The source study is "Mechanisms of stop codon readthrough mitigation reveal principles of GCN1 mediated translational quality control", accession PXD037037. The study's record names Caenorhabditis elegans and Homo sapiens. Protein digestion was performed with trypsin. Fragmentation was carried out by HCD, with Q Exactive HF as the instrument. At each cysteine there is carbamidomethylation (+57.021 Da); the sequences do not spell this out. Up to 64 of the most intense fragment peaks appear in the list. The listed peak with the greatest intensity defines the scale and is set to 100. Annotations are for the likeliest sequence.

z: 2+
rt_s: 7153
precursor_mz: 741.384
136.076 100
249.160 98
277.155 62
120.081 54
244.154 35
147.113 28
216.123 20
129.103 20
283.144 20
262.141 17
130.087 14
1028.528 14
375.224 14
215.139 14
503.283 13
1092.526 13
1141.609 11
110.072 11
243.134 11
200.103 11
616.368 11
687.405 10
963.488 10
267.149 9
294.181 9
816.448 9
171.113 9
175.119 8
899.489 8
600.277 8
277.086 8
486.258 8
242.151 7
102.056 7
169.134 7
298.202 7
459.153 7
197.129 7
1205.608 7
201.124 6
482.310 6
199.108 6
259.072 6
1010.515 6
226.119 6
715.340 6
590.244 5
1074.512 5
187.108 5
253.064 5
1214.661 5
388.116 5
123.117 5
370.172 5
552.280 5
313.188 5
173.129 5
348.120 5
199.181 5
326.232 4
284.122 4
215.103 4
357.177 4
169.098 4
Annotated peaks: 136.076 = imm. Y, 249.160 = a2, 277.155 = b2, 147.113 = y1, 129.103 = y1-H2O, 262.141 = y2, 130.087 = y1-NH3, 1028.528 = y9-CH4SO, 375.224 = y3, 215.139 = internal IE-CO, 503.283 = y4, 1092.526 = y9, 1141.609 = y10-CH4SO, 243.134 = internal IE, 616.368 = y5, 687.405 = y6, 963.488 = y8, 816.448 = y7, 899.489 = y8-CH4SO, 277.086 = internal EM(+15.99), 486.258 = y4-NH3, 242.151 = internal LQ, 102.056 = imm. E, 1205.608 = y10, 1074.512 = y9-H2O, 313.188 = internal ALQ, 348.120 = internal M(+15.99)EA, 357.177 = internal QLD
ID: LYIEM(+15.99)EALQLDK - 99%
Cleavages seen: 10 of 11